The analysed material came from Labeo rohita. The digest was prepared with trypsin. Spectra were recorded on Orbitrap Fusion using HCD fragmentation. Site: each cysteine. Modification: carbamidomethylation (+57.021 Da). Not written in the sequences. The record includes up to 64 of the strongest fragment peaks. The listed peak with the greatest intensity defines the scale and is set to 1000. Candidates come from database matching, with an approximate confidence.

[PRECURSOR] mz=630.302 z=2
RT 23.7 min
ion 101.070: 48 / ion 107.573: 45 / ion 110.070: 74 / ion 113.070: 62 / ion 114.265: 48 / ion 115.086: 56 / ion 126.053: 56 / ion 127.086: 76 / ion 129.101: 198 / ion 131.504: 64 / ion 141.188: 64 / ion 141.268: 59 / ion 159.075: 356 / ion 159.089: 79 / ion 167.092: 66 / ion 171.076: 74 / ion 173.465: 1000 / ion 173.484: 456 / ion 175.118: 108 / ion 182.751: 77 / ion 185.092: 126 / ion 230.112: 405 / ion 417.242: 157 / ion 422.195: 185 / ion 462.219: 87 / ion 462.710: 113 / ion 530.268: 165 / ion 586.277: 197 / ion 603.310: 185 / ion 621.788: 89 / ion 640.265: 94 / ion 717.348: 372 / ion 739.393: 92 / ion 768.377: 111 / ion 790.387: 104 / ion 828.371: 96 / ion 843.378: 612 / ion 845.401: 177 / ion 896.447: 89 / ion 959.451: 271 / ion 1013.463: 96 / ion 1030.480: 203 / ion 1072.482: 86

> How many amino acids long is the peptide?
12 residues in total.

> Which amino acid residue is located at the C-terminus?
Arginine, i.e. R.

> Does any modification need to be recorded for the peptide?
No, there is none to report.

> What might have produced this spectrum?
TGAANQNADLER - almost certain, 99%

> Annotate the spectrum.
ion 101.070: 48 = Imm-Q / ion 107.573: 45 = ? / ion 110.070: 74 = ? / ion 113.070: 62 = ? / ion 114.265: 48 = ? / ion 115.086: 56 = ? / ion 126.053: 56 = ? / ion 127.086: 76 = ? / ion 129.101: 198 = ? / ion 131.504: 64 = ? / ion 141.188: 64 = ? / ion 141.268: 59 = ? / ion 159.075: 356 = b2 / ion 159.089: 79 = ? / ion 167.092: 66 = ? / ion 171.076: 74 = ? / ion 173.465: 1000 = ? / ion 173.484: 456 = ? / ion 175.118: 108 = y1 / ion 182.751: 77 = ? / ion 185.092: 126 = ? / ion 230.112: 405 = b3 / ion 417.242: 157 = y3 / ion 422.195: 185 = ? / ion 462.219: 87 = ? / ion 462.710: 113 = ? / ion 530.268: 165 = ? / ion 586.277: 197 = y5-NH3 / ion 603.310: 185 = y5 / ion 621.788: 89 = precursor-NH3^2+ / ion 640.265: 94 = b7-NH3 / ion 717.348: 372 = y6 / ion 739.393: 92 = ? / ion 768.377: 111 = ? / ion 790.387: 104 = ? / ion 828.371: 96 = y7-NH3 / ion 843.378: 612 = ? / ion 845.401: 177 = y7 / ion 896.447: 89 = ? / ion 959.451: 271 = y8 / ion 1013.463: 96 = y9-NH3 / ion 1030.480: 203 = y9 / ion 1072.482: 86 = ?

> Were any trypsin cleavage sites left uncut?
The peptide contains none.